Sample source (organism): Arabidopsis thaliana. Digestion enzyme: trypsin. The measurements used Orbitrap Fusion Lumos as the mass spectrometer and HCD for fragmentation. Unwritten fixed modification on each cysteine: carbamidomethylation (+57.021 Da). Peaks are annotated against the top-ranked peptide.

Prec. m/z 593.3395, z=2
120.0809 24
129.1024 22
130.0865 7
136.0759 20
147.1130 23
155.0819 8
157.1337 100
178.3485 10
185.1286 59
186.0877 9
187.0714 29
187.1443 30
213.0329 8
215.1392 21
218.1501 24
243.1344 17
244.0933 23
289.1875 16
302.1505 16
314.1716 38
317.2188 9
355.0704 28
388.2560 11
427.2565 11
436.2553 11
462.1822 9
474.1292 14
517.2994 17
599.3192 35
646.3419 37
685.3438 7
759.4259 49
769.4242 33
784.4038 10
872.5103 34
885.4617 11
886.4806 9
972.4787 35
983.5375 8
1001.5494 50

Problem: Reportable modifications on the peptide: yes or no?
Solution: No, nothing to report.

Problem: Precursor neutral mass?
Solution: Evaluating 2 × (m/z − 1.00728) gives 1184.664 Da.

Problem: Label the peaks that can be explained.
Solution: y1 +K = 147.1130, y2 +A = 218.1501, y3 +V = 317.2188, y4 +A = 388.2560, y5 +E = 517.2994, y6 +E = 646.3419, y7 +L = 759.4259, y8 +L = 872.5103, y9 +E = 1001.5494, b2 +AI = 185.1286, b3 +E = 314.1716, b4 +L = 427.2565, y1-H2O = 129.1024, y1-NH3 = 130.0865, y9-H2O = 983.5375, a2 = 157.1337, int. IE-CO = 215.1392, int. IE = 243.1344

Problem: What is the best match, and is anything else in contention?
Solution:
1. AIELLEEAVAK	0.99

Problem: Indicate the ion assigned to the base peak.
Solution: m/z 157.1337: a2, the first 2 residues (AI), charge 1+, minus CO.

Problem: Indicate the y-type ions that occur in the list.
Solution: y1, y2, y3, y4, y5, y6, y7, y8 and y9.

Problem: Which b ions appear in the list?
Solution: b2, b3 and b4.